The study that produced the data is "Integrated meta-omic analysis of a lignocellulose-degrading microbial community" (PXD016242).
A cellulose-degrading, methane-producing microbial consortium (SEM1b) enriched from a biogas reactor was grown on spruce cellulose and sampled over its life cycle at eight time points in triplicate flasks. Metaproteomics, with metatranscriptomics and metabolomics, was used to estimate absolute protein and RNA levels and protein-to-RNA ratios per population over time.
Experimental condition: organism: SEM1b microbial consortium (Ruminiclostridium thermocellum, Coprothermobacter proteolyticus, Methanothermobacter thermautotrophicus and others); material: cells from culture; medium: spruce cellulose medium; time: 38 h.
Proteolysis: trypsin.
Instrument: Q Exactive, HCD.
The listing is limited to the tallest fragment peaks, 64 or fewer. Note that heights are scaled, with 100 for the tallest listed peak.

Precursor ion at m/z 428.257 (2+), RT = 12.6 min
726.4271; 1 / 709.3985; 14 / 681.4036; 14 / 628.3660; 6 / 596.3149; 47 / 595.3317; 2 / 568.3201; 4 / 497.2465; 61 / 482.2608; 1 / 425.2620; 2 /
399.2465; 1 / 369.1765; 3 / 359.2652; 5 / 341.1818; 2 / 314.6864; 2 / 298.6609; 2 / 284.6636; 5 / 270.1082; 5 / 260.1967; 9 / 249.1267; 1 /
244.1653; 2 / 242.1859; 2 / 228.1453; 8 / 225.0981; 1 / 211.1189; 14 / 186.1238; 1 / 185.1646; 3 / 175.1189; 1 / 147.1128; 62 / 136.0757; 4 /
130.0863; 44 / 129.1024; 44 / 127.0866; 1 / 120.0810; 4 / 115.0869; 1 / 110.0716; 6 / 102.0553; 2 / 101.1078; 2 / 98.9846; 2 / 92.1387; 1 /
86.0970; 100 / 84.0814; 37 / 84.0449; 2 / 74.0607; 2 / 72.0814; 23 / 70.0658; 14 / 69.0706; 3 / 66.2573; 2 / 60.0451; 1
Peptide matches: {"ARPGDVIK": "very likely"}
Chemical formula: C37H66N12O11; Calculated mass: 854.4974 Da; Bonds covered: 4 of 7; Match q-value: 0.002; Protein's organism: Acetivibrio thermocellus; Measured neutral mass: 854.499 Da; Residues whose order the peaks leave open: A1-R2, P3-D5
Annotation: 70.07 Imm-P | 72.08 Imm-V | 84.08 Imm-K-NH3 | 86.10 Imm-L/I | 101.11 Imm-K | 129.10 y1-H2O | 130.09 y1-NH3 | 147.11 y1 | 211.12 b2-NH3 | 228.15 b2 | 242.19 y2-H2O | 249.13 b5++ | 260.20 y2 | 270.11 int PGD | 298.66 b6++ | 314.69 y6++ | 359.27 y3 | 369.18 int PGDV | 482.26 int PGDVI | 497.25 b5 | 568.32 a6 | 596.31 b6 | 628.37 y6 | 681.40 a7 | 709.40 b7